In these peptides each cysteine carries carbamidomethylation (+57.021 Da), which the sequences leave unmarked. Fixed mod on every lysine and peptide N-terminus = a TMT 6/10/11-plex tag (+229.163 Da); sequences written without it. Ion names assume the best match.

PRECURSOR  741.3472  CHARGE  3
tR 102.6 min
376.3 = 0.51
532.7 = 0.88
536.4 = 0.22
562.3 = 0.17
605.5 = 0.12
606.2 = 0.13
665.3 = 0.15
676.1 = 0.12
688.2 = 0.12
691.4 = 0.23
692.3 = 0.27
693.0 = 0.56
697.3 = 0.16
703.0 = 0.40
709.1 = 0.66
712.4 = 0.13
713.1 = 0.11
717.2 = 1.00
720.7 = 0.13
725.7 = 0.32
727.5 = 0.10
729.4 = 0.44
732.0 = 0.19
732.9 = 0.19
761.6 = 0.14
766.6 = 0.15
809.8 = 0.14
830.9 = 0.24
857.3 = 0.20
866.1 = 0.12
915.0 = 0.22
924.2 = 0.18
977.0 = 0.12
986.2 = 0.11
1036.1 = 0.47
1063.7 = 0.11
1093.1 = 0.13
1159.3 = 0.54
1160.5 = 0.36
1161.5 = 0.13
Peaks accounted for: [(717.2, "b11-H3PO4++"), (532.7, "y7++"), (709.1, "precursor-H3PO4+++"), (693.0, "b10++"), (1159.3, "b8+"), (376.3, "y1+"), (1160.5, "b8+ iso1"), (830.9, "b12++"), (691.4, "y4+"), (915.0, "b14-H2O++"), (562.3, "y3+"), (766.6, "b11++"), (809.8, "y11++"), (606.2, "y8++"), (1063.7, "y7+")]
Proposed peptide: GACST[+79.9663]PEM[+15.9949]PQFESVK
Estimated probability: 60%
Not ruled out: GACS[+79.9663]TPEM[+15.9949]PQFESVK - 25%
These differ only in where the modification sits.
Protein: Band 4.1-like protein 1 (Epb41l1, Q9Z2H5)
Location: 681-695
Taxon: Mus musculus
Observed mass: 2221.020 Da

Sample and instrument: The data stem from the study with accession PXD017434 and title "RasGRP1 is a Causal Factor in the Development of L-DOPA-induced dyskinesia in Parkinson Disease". Sample source (organism): Mus musculus. Sample conditions: material: striatum; treatment: L-DOPA; extract: phosphopeptide enrichment (Fe-NTA). Digestion protease: trypsin. Setup: Orbitrap Fusion, CID. The fragment scans are low resolution (about ±0.5 m/z).